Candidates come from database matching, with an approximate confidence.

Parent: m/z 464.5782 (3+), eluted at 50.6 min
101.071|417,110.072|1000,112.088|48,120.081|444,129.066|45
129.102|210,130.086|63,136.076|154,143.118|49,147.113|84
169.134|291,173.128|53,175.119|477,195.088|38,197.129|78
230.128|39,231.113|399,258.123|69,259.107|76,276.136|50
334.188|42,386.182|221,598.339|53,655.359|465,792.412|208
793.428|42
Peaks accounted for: 175.119 is y1+ | 598.339 is y4+ | 655.359 is y5+ | 792.412 is y6+ | 276.136 is b2+ | 258.123 is b2-H2O+ | 259.107 is b2-NH3+ | 386.182 is b3-H2O+ | 101.071 is a1+ | 169.134 is int PV-CO | 195.088 is int HG | 197.129 is int PV | 334.188 is int PVH | 110.072 is immonium H | 112.088 is immonium R-NH3 | 120.081 is immonium F | 136.076 is immonium Y
Peptide matches:
- QFQPVHGYFLR: 99%
PTMs: none
Chemical formula: C67H94N18O15
Error: -1.3 ppm
Cleavages seen: 5 of 10
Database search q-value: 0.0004

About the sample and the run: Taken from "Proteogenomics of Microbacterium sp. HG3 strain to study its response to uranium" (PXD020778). This one is from Microbacterium sp. Recorded for this sample: strain: HG3. The proteins were cleaved with trypsin. Data acquired on Q Exactive HF.